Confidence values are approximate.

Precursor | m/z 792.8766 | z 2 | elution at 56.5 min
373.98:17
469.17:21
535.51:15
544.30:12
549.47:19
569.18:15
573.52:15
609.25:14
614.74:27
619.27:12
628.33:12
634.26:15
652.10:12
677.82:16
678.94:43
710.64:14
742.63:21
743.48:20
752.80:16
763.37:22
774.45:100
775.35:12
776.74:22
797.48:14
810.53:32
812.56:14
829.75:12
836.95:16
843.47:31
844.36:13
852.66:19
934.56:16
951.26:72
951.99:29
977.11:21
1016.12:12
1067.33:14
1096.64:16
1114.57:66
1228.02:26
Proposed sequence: VEEIYEMTEADKK (confidence 99%)
Modifications: none
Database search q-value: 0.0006
Protein's organism: Desulfovibrio falkowii
Observed mass: 1583.739 Da
Labelled peaks:
634.26 b5
678.94 y11^2
763.37 b6
951.26 y8
1114.57 y9

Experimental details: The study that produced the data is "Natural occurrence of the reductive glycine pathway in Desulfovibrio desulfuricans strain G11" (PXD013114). This one is from Desulfovibrio falkowii. Conditions of this sample: strain: G11 (DSM 7057); material: cells; medium: heterotrophic (acetate/H2/CO2/sulphate); time: late exponential phase. Digested with trypsin. For these measurements the instrument was LTQ Orbitrap and fragmentation was done by CID. Fragment tolerance: 0.5 m/z.